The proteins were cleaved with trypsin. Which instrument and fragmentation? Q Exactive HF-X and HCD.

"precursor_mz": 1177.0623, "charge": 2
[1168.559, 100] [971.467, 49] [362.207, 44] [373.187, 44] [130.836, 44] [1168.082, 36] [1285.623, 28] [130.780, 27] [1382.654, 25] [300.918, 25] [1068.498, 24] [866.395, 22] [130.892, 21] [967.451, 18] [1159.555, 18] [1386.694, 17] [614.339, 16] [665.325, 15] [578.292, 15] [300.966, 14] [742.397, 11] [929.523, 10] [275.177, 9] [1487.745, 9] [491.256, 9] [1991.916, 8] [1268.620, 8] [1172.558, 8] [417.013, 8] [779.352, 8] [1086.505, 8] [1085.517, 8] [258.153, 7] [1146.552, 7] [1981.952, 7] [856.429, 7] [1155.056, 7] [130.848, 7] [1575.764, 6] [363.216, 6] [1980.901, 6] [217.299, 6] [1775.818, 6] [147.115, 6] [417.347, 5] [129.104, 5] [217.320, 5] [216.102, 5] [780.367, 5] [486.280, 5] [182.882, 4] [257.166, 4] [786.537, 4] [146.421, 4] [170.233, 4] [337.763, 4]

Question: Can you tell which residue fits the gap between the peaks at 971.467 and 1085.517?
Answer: A difference of 114.050 is observed; it matches asparagine (N), residue mass 114.043.

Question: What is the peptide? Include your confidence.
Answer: RTDLQQNDNSLTTSNSSESQK
Confidence: 99%
Lower-ranked matches: none found

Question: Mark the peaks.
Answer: 147.115 (y1) | 275.177 (y2) | 362.207 (y3) | 491.256 (y4) | 578.292 (y5) | 665.325 (y6) | 779.352 (y7) | 866.395 (y8) | 967.451 (y9) | 1068.498 (y10) | 1268.620 (y12) | 1382.654 (y13) | 1980.901 (y18) | 258.153 (b2) | 373.187 (b3) | 486.280 (b4) | 614.339 (b5) | 742.397 (b6) | 856.429 (b7) | 971.467 (b8) | 1085.517 (b9) | 1172.558 (b10) | 1285.623 (b11) | 1386.694 (b12) | 1487.745 (b13) | 1775.818 (b16) | 1991.916 (b18) | 129.104 (y1-18) | 257.166 (y2-18) | 1168.559 (p-17(2+)) | 216.102 (int(SQ))